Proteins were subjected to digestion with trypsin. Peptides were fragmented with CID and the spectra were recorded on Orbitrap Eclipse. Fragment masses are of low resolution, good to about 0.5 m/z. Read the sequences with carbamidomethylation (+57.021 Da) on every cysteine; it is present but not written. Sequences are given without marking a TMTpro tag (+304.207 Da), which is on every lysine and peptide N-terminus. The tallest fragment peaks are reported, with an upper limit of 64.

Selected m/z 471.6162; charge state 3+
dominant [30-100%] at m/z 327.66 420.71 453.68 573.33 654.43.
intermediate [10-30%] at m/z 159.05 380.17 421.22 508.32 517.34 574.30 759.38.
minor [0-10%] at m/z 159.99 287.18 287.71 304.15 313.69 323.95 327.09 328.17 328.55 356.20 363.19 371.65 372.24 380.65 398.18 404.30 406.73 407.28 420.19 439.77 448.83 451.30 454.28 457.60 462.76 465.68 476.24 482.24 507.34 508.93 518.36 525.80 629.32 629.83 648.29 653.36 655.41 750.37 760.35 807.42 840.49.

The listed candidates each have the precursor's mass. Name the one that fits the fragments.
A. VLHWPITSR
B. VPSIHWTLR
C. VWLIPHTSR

Answer A: VLHWPITSR.

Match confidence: firm, 99%
Ion assignments: 363.19 = y3, 476.24 = y4, 573.33 = y5, 287.18 = y5++, 759.38 = y6, 380.17 = y6++, 448.83 = y7++, 404.30 = b1, 517.34 = b2, 654.43 = b3, 327.66 = b3++, 840.49 = b4, 420.71 = b4++, 439.77 = y7-H2O++, 159.05 = imm W, 518.36 = b2 13C, 574.30 = y5 13C, 655.41 = b3 13C, 760.35 = y6 13C